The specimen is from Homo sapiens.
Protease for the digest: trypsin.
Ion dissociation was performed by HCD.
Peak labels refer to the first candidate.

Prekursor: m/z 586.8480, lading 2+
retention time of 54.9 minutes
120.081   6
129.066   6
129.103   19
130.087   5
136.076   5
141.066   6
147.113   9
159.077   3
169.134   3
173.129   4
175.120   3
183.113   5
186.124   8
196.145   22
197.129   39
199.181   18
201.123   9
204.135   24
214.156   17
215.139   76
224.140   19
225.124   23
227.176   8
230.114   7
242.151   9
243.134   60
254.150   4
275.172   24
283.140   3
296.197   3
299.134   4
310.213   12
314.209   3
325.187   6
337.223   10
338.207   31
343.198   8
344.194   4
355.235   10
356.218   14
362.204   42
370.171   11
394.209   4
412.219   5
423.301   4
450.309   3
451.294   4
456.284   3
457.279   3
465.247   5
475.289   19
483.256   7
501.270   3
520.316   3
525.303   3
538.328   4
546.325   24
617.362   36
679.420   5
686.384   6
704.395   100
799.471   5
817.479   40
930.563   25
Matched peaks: {"y1": 147.113, "y2": 204.135, "y3": 275.172, "y4": 362.204, "y5": 475.289, "y6": 546.325, "y7": 617.362, "y8": 704.395, "y9": 817.479, "y10": 930.563, "b2": 243.134, "b3": 356.218, "y1-H2O": 129.103, "y1-NH3": 130.087, "y2-H2O": 186.124, "y4-H2O": 344.194, "y5-H2O": 457.279, "y8-H2O": 686.384, "y9-H2O": 799.471, "b2-H2O": 225.124, "b3-H2O": 338.207, "b4-H2O": 451.294, "b5-H2O": 538.328, "a2": 215.139, "AG internal": 129.066, "SA-H2O internal": 141.066, "SA internal": 159.077, "LS-CO internal": 173.129, "LS-H2O internal": 183.113, "LL-CO internal": 199.181, "LS internal": 201.123, "LL internal": 227.176, "SAA internal": 230.114, "LLS-H2O internal": 296.197, "LLS internal": 314.209, "LSAA internal": 343.198}
Call: Q[Deamidated]LLLSAALSAGK [leaning, 70%]; else QLLLSAALSAGK via the M+1 peak [doubtful, 30%]
The extra dalton could be deamidation or an isotope peak.
Organism: Homo sapiens
Measured neutral mass: 1171.681 Da